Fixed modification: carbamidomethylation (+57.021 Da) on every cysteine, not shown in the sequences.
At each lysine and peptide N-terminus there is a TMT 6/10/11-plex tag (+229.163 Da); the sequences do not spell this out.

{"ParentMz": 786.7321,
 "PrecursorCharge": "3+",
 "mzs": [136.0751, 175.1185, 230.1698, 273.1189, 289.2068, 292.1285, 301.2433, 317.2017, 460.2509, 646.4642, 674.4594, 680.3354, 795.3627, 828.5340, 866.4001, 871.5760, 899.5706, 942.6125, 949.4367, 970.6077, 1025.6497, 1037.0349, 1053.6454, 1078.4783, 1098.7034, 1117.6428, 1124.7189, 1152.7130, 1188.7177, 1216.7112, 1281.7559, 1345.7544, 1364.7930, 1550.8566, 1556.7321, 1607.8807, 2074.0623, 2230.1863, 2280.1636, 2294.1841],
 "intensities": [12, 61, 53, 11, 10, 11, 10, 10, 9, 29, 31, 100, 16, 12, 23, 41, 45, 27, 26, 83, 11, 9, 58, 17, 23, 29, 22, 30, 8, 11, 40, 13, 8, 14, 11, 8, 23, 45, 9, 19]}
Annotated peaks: y1 +R at 175.12; y4 +AVD at 460.25; y6 +GY at 680.34; y7 +D at 795.36; y8 +A at 866.40; b1 +S at 317.20; b2 +K at 674.46; b4 +PG at 828.53; b5 +A at 899.57; b6 +A at 970.61; b7 +M(ox) at 1117.64; b8 +V at 1216.71; b9 +E at 1345.75; y2-NH3 at 273.12; y9-CH4SO at 949.44; y10-CH4SO at 1078.48; b7-CH4SO at 1053.65; b8-CH4SO at 1152.71; b9-CH4SO at 1281.76; a1 at 289.21; a2 at 646.46; a5 at 871.58; a6 at 942.61; a8 at 1188.72; int GYA at 292.13; Imm-Y at 136.08; intact tag at 230.17
Peptide candidates:
1) SKPGAAM(ox)VEM(ox)ADGYAVDR	almost certain, 99%
PTMs: oxidation on M7 and oxidation on M10
Precursor error: -0.7 ppm
Share of listed intensity explained: 79%
Bonds covered: 13 of 17
From protein: Heterogeneous nuclear ribonucleoprotein L (Hnrnpl, Q8R081)
Order not fixed by the main ion series: P3-G4, G13-Y14, A15-D17

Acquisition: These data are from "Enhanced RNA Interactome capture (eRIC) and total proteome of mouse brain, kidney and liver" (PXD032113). Sample: Mus musculus. Experimental condition: strain: C57BL/6J; genotype: wild type. Proteins were subjected to digestion with trypsin. The experiment used Orbitrap Fusion Lumos as its mass spectrometer.